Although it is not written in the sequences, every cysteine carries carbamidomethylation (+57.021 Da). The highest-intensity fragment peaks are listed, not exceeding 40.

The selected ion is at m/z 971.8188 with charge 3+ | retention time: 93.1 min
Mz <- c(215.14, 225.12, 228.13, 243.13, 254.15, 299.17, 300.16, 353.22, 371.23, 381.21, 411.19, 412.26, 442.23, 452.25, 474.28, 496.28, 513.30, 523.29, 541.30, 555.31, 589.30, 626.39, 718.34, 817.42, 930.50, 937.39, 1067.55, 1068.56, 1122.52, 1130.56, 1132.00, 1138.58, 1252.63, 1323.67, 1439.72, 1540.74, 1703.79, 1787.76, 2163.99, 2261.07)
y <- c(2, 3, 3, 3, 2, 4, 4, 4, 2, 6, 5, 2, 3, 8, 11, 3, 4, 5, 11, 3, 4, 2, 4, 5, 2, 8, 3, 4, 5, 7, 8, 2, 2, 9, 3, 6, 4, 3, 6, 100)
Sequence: ELGVAAIPPSEFYTDANAHIVEDWLR (0.99)
Modified residues: none | Elemental formula: C133H197N33O41 | Calculated monoisotopic mass: 2912.4345 Da | Share of listed intensity explained: 39% | Bonds covered: 13 of 25 | From protein: Aminotransferase class I/classII large domain-containing protein (SMACR_04085, A0A8S8ZGY7) | Protein positions: 415-440 | Protein's organism: Sordaria macrospora | Measured neutral mass: 2912.435 Da | Peptide ends: one end was not made by the enzyme
Peak annotations:
ion	m/z
y3+	474.28
y4+	589.30
y5+	718.34
y6+	817.42
y7+	930.50
y8+	1067.55
y9+	1138.58
y10+	1252.63
y11+	1323.67
y19++	1130.56
b2+	243.13
b3+	300.16
b6+	541.30
b2-H2O+	225.12
b4-H2O+	381.21
b5-H2O+	452.25
b6-H2O+	523.29
a2+	215.14
a6+	513.30
int(GVA)	228.13
int(GVAA)	299.17
int(PPSE)	411.19

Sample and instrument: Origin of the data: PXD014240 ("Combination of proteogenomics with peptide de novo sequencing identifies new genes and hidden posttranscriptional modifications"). Sample species: Sordaria macrospora. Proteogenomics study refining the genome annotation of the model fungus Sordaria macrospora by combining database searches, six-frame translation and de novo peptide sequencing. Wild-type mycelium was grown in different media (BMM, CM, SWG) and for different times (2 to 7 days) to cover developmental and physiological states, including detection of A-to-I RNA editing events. The peptides come from proteins digested with trypsin.